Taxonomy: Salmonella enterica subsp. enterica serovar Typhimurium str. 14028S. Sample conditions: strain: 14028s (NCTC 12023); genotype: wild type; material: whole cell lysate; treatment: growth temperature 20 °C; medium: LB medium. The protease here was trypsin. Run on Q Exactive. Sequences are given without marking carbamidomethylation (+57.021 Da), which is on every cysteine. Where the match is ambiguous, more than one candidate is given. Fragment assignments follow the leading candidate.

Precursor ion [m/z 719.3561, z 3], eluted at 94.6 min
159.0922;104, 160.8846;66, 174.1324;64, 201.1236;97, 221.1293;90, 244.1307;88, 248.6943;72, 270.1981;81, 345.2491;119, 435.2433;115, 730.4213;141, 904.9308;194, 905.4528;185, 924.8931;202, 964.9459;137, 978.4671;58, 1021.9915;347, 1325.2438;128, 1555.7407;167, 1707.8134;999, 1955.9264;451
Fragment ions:
1707.8134  y15
904.9308  y16 2+
1955.9264  y17
978.4671  y17 2+
1021.9915  y18 2+
201.1236  b2
First choice: LSFTGSTEIGRQLMEQCAK, probability 0.60
Measured neutral mass: 2155.046 Da